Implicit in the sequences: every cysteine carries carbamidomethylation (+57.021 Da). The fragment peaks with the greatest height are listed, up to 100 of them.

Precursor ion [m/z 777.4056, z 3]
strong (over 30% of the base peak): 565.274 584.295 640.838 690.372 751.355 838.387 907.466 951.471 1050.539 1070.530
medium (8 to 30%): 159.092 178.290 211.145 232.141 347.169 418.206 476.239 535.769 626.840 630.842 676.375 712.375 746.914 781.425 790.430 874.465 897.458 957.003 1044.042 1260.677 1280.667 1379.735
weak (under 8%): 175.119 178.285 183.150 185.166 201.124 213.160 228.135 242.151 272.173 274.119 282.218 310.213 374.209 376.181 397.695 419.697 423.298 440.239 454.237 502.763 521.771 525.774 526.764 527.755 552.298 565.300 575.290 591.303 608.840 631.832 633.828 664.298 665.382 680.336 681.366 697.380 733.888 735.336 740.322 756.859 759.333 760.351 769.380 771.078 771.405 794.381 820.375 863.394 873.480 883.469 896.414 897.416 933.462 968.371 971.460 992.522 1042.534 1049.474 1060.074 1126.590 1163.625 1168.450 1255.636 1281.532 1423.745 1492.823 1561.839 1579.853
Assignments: 838.387 (y(7)), 951.471 (y(8)), 690.372 (b(12)²⁺), 1070.530 (b(9)), 751.355 (y(6)), 565.274 (y(5)), 640.838 (b(11)²⁺), 1050.539 (y(9)), 907.466 (b(8)), 584.295 (b(10)²⁺), 790.430 (b(14)²⁺), 746.914 (b(13)²⁺), 418.206 (y(4)), 630.842 (y(11)²⁺), 1280.667 (b(11)), 1379.735 (b(12)), 1260.677 (y(11)), 874.465 (b(15)-H2O²⁺), 781.425 (b(14)-H2O²⁺), 232.141 (y(2)), 712.375 (y(12)²⁺), 159.092 (imm(W)), 535.769 (b(9)²⁺), 957.003 (b(16)²⁺), 211.145 (internal PL), 347.169 (y(3)), 476.239 (y(8)²⁺), 310.213 (internal PLV), 771.405 (parent-H2O³⁺), 228.135 (b(2)), 794.381 (b(7)), 1163.625 (y(10)), 820.375 (y(7)-H2O), 183.150 (internal PL-CO), 883.469 (b(15)²⁺), 376.181 (y(6)²⁺), 1561.839 (b(14)-H2O), 992.522 (b(17)²⁺), 419.697 (y(7)²⁺), 1042.534 (a(9)), 1492.823 (b(13)), 175.119 (y(1)), 525.774 (y(9)²⁺), 423.298 (internal PLVI), 397.695 (b(7)²⁺), 526.764 (b(9)-H2O²⁺), 631.832 (b(11)-H2O²⁺), 374.209 (internal IYP), 575.290 (b(10)-H2O²⁺), 454.237 (b(8)²⁺), 201.124 (internal IS), 681.366 (b(12)-H2O²⁺), 933.462 (y(8)-H2O), 1423.745 (y(12)), 185.166 (internal LV-CO), 213.160 (internal LV), 1579.853 (b(14)), 274.119 (internal SW)
Top candidate: VQTQEHAIYPLVISWFADGR
How sure: firm
Mods: none | Mass error: +4.1 ppm | Share of listed intensity explained: 85% | Protein match: Phosphoribosylglycinamide formyltransferase (purN, P08179) | Position in protein: 169-188 | Protein's organism: Escherichia coli | Measured neutral mass: 2329.195 Da | Order taken from the database: V1-Q2, T3-A7

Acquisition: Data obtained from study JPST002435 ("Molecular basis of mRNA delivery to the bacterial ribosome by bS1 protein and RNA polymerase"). The sample analysed here came from Escherichia coli. Recorded for this sample: fraction: peptide SEC fraction 8. The peptides result from digestion with trypsin. The measurements used Orbitrap Fusion Lumos as the mass spectrometer and HCD for fragmentation.